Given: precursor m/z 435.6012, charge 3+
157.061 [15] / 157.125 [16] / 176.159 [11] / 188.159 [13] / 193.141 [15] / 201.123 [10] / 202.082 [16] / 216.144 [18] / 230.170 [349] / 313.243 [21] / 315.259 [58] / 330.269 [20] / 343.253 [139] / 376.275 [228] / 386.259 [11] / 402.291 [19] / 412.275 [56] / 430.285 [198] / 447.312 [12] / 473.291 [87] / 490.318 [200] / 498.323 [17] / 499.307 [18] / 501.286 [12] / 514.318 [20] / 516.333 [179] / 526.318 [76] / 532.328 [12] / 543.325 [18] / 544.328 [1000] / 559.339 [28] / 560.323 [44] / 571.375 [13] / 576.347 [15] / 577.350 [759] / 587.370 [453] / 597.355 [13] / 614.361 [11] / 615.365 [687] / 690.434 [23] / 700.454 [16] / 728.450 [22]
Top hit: (tmt)-LSNAISNK(tmt)
P(correct): 99%
Elemental formula: C51[13C]8H103N13[15N]2O17 | Error: -3.7 ppm | Bonds covered: 7 of 7 | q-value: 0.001 | Protein match: Vinculin (Vinc, O46037) | Residues: 268-275 | Precursor neutral mass: 1303.782 Da
Matched peaks:
157.061 [15] ? / 157.125 [16] ? / 176.159 [11] ? / 188.159 [13] ? / 193.141 [15] ? / 201.123 [10] int(IS) / 202.082 [16] int(SN) / 216.144 [18] ? / 230.170 [349] cleaved tag / 313.243 [21] ? / 315.259 [58] a1 / 330.269 [20] ? / 343.253 [139] b1 / 376.275 [228] y1 / 386.259 [11] ? / 402.291 [19] a2 / 412.275 [56] b2-H2O / 430.285 [198] b2 / 447.312 [12] ? / 473.291 [87] y2-NH3 / 490.318 [200] y2 / 498.323 [17] ? / 499.307 [18] ? / 501.286 [12] ? / 514.318 [20] ? / 516.333 [179] a3 / 526.318 [76] b3-H2O / 532.328 [12] ? / 543.325 [18] ? / 544.328 [1000] b3 / 559.339 [28] y3-H2O / 560.323 [44] y3-NH3 / 571.375 [13] ? / 576.347 [15] ? / 577.350 [759] y3 / 587.370 [453] a4 / 597.355 [13] b4-H2O / 614.361 [11] ? / 615.365 [687] b4 / 690.434 [23] y4 / 700.454 [16] a5 / 728.450 [22] b5

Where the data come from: The sample under study is from Drosophila melanogaster. Sample conditions: run type: fraction series; strain: w1118; material: thorax (skeletal muscle), male; mixed conditions: age 1 week and 8 weeks; fraction: 3. Digested with trypsin. Instrument: Orbitrap Fusion (fragmentation by HCD).